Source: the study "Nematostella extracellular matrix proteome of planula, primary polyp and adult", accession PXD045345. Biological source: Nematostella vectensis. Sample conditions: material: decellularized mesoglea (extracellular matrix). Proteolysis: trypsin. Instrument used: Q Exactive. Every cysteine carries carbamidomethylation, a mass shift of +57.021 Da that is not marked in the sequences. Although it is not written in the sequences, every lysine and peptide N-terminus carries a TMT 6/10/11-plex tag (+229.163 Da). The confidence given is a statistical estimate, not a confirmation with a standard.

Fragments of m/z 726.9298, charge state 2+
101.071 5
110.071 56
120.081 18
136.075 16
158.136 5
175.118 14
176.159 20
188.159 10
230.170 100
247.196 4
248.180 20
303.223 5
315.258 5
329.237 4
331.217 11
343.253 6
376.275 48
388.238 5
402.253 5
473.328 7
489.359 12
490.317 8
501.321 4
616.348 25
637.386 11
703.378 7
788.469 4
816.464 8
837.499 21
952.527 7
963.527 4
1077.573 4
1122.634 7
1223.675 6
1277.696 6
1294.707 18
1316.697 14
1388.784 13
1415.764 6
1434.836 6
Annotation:
376.275,y1
490.317,y2
637.386,y3
837.499,y5
952.527,y6
1122.634,y8
331.217,b1
388.238,b2
501.321,b3
616.348,b4
703.378,b5
816.464,b6
963.527,b7
1077.573,b8
303.223,a1
473.328,a3
788.469,a6
120.081,imm. F
230.170,cleaved tag
Potential peptides:
* TGIDSLFNK (secure)
Chemical formula: C60[13C]8H111N13[15N]2O19; Error: +4.2 ppm; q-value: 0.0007; From protein: ODAD1 central coiled coil region domain-containing protein (NEMVEDRAFT_v1g166693, A7S5J1); Residues: 407-415; Protein's organism: Nematostella vectensis; Observed mass: 1451.845 Da; Residues whose order the peaks leave open: none